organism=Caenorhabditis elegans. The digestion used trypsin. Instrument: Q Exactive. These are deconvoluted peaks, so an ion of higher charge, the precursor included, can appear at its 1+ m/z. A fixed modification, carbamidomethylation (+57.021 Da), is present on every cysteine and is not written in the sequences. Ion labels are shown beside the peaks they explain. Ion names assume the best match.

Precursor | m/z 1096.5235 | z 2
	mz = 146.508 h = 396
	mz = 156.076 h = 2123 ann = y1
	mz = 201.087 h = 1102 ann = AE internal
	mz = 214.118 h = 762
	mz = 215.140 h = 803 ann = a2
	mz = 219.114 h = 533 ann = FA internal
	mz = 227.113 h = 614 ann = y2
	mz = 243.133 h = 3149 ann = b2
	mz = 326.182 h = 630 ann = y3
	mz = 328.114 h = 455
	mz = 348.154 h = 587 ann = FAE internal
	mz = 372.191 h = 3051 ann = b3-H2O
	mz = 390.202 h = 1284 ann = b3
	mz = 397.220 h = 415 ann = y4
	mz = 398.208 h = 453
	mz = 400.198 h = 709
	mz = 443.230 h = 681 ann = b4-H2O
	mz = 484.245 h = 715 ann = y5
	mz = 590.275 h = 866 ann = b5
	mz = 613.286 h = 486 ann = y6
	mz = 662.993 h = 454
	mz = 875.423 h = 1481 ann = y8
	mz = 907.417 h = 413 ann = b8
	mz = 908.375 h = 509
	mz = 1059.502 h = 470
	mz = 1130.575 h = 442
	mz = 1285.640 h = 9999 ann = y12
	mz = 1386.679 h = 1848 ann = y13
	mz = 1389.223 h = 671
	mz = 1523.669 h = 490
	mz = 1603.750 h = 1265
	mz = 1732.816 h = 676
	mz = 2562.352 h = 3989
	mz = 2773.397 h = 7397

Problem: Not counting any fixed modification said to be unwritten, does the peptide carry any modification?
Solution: No modification to report.

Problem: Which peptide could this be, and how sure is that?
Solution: ELFAESETPAEIYVESAVAH
Conf.: confident, 99%

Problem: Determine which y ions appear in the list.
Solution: y1, y2, y3, y4, y5, y6, y8, y12 and y13.

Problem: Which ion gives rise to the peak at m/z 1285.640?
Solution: m/z: 1285.640 | Ion: y12 | Description: the last 12 residues (PAEIYVESAVAH), charge 1+